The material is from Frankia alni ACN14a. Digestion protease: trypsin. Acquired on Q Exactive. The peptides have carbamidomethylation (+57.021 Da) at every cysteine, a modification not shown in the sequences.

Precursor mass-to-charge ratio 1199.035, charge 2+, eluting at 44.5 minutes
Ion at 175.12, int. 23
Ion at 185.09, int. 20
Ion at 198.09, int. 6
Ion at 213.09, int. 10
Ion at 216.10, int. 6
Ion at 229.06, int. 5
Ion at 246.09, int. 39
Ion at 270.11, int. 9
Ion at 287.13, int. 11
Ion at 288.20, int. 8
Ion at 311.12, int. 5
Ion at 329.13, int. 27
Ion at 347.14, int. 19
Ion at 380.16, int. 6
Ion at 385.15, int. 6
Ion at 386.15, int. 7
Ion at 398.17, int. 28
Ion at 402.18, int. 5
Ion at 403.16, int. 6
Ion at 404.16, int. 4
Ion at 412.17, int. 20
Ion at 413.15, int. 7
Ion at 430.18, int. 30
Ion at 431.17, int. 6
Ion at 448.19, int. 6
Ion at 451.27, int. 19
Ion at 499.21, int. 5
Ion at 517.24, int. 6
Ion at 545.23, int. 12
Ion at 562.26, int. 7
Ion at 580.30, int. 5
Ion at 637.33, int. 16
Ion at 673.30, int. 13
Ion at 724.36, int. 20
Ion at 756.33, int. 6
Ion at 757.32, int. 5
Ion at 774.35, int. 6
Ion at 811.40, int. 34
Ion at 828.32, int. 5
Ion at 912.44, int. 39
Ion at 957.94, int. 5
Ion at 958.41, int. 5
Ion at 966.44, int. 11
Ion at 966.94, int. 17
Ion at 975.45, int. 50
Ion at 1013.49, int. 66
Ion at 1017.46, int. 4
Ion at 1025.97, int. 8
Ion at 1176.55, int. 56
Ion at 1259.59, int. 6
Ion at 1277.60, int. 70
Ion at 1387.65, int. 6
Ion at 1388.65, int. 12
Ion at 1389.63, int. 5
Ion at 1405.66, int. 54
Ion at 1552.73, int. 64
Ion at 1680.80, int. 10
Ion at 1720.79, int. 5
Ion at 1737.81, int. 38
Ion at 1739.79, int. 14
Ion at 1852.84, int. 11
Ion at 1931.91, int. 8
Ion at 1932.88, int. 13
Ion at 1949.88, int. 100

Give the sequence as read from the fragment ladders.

The precursor's neutral mass is 2396.055 Da, given m/z 1199.035 and charge 2+.

y-ion series, C-terminus onward, starting at 19.018 (water plus a proton):
y1 175.12: +156.10 = R
y2 288.20: +113.08 = L/I
y3 451.27: +163.07 = Y
y4 580.30: +129.03 = E
y5 637.33: +57.03 = G
y6 724.36: +87.03 = S
y7 811.40: +87.04 = S
y8 912.44: +101.04 = T
y9 1013.49: +101.05 = T
y10 1176.55: +163.06 = Y
y11 1277.60: +101.05 = T
y12 1405.66: +128.06 = Q
y13 1552.73: +147.07 = F
y14 1680.80: +128.07 = Q
y15 1737.81: +57.01 = G
y16 1852.84: +115.03 = D
y17 1949.88: +97.04 = P
Mass difference, last y ion to MH+: 447.18 = an open gap

b series | from N-terminus | start H+ (1.007):
b2 246.09: +245.08 = a gap (could be M + N, in either order)
b3 347.14: +101.05 = T
b4 448.19: +101.05 = T
b5 545.23: +97.04 = P

Sequence with mass gaps: <245.08>TTPDGQFQTYTTSSGEYLR. I and L are not distinguished.

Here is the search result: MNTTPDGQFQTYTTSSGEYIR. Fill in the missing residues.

245.08 = MN (calculated 245.083)
Calculated mass 2396.059 Da; observed 2396.055 Da.

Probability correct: 99%
What each peak is:
m/z 175.12: y1
m/z 185.09: int. PD-CO
m/z 198.09: int. NT-H2O
m/z 213.09: int. PD
m/z 216.10: int. NT
m/z 229.06: b2-NH3
m/z 246.09: b2
m/z 270.11: int. PDG
m/z 288.20: y2
m/z 329.13: b3-H2O
m/z 347.14: b3
m/z 398.17: int. PDGQ
m/z 430.18: b4-H2O
m/z 448.19: b4
m/z 451.27: y3
m/z 517.24: a5
m/z 545.23: b5
m/z 580.30: y4
m/z 637.33: y5
m/z 673.30: int. PDGQFQ
m/z 724.36: y6
m/z 811.40: y7
m/z 828.32: b8-NH3
m/z 912.44: y8
m/z 966.44: y17-H2O(2+)
m/z 966.94: y17-NH3(2+)
m/z 975.45: y17(2+)
m/z 1013.49: y9
m/z 1017.46: y18-NH3(2+)
m/z 1025.97: y18(2+)
m/z 1176.55: y10
m/z 1259.59: y11-H2O
m/z 1277.60: y11
m/z 1387.65: y12-H2O
m/z 1388.65: y12-NH3
m/z 1405.66: y12
m/z 1552.73: y13
m/z 1680.80: y14
m/z 1720.79: y15-NH3
m/z 1737.81: y15
m/z 1852.84: y16
m/z 1932.88: y17-NH3
m/z 1949.88: y17